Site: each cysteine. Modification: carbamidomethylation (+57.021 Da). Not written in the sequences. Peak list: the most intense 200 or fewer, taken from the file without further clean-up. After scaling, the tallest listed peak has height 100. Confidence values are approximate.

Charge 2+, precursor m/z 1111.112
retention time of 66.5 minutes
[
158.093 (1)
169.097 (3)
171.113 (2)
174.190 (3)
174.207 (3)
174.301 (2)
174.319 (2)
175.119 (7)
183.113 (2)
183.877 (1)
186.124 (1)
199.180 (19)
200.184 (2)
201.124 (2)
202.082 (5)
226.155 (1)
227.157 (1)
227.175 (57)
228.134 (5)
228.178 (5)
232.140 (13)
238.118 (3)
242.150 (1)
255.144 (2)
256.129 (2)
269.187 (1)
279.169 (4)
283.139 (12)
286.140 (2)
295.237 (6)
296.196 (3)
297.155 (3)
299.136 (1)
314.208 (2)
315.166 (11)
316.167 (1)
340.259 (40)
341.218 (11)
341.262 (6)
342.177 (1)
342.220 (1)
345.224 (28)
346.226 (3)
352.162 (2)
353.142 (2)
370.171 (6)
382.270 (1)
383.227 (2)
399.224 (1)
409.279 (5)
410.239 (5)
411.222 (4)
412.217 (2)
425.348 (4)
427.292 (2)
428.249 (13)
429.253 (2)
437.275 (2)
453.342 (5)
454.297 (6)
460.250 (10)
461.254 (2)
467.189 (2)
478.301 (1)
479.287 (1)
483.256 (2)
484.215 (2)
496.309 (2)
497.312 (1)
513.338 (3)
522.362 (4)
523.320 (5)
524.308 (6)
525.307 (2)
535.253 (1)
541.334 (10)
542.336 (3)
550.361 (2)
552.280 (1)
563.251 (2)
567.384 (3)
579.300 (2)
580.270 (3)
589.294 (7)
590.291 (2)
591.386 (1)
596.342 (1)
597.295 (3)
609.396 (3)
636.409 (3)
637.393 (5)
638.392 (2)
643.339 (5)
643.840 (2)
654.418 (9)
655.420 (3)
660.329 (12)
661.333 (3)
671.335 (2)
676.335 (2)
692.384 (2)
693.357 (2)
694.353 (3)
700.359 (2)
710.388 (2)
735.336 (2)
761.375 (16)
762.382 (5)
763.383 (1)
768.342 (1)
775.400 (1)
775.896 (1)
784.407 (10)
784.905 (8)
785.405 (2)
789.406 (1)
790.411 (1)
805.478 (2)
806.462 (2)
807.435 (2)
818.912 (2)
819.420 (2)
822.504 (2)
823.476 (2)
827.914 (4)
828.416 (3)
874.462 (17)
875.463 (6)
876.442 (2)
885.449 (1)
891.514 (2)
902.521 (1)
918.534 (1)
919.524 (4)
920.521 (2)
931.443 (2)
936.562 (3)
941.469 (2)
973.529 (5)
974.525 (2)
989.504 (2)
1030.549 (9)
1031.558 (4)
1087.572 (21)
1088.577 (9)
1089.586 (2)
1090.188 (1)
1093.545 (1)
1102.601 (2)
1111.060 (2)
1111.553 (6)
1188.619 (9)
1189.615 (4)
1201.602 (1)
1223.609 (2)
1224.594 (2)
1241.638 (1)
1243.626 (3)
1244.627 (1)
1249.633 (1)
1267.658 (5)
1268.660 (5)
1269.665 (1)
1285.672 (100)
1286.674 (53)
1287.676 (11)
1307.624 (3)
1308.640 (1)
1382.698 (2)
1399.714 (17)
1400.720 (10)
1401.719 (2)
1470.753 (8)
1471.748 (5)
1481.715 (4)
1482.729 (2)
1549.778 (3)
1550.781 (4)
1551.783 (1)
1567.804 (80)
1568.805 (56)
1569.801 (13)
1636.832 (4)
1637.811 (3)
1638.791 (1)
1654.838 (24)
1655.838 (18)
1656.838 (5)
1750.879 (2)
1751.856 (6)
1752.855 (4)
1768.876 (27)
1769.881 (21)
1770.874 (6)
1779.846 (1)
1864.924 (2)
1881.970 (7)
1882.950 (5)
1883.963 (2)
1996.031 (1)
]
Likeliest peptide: LLIINSPANPTGGVLTAEDIGR - tentative; or LLILNSPANPTGGVLTAEDIGR - tentative
The I/L forms fit the peaks equally well.
Ion assignments for the leading candidate:
y1-NH3 158.093
internal PA 169.097
internal IG 171.113
y1 175.119
a2 199.180
a2 isotope 200.184
internal NS 202.082
b2 227.175
internal IN 228.134
b2 isotope 228.178
y2 232.140
internal SPA-H2O 238.118
internal SPA 256.129
internal PAN 283.139
internal DIG 286.140
internal VLT-H2O 296.196
internal INS-H2O 297.155
internal NSP 299.136
internal VLT 314.208
internal INS 315.166
internal INS isotope 316.167
b3 340.259
internal IIN 341.218
b3 isotope 341.262
internal IIN isotope 342.220
y3 345.224
y3 isotope 346.226
internal NSPA 370.171
internal INSP 412.217
a4 425.348
internal IINS 428.249
internal IINS isotope 429.253
b4 453.342
y4 460.250
y4 isotope 461.254
b5-NH3 550.361
b5 567.384
y5 589.294
y5 isotope 590.291
b6-H2O 636.409
b6-NH3 637.393
b6-NH3 isotope 638.392
y13^2 643.339
y13^2 isotope 643.840
b6 654.418
b6 isotope 655.420
y6 660.329
y6 isotope 661.333
y14^2 700.359
y7 761.375
y7 isotope 762.382
y7 2nd isotope 763.383
y16-H2O^2 775.400
y16-NH3^2 775.896
y16^2 784.407
y16^2 isotope 784.905
y16^2 2nd isotope 785.405
b8-NH3 805.478
y17-H2O^2 818.912
y17-H2O^2 isotope 819.420
b8 822.504
y17^2 827.914
y17^2 isotope 828.416
y8 874.462
y8 isotope 875.463
b9-H2O 918.534
b9-NH3 919.524
b9-NH3 isotope 920.521
y9 973.529
y9 isotope 974.525
y20-NH3^2 989.504
y10 1030.549
y10 isotope 1031.558
y11 1087.572
y11 isotope 1088.577
y11 2nd isotope 1089.586
prec-NH3^2 1102.601
y12 1188.619
y12 isotope 1189.615
y13-H2O 1267.658
y13-H2O isotope 1268.660
y13-H2O 2nd isotope 1269.665
y13 1285.672
y13 isotope 1286.674
y13 2nd isotope 1287.676
y14-NH3 1382.698
y14 1399.714
y14 isotope 1400.720
y14 2nd isotope 1401.719
y15 1470.753
y15 isotope 1471.748
y16-NH3 1550.781
y16-NH3 isotope 1551.783
y16 1567.804
y16 isotope 1568.805
y16 2nd isotope 1569.801
y17-H2O 1636.832
y17-NH3 1637.811
y17 1654.838
y17 isotope 1655.838
y17 2nd isotope 1656.838
y18-H2O 1750.879
y18-NH3 1751.856
y18-NH3 isotope 1752.855
y18 1768.876
y18 isotope 1769.881
y18 2nd isotope 1770.874
y19-NH3 1864.924
y19 1881.970

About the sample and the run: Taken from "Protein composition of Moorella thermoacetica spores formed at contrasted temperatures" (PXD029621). Sample: Moorella thermoacetica ATCC 39073. The peptides result from digestion with trypsin. MS2 spectra: HCD, acquired on Exactive Plus.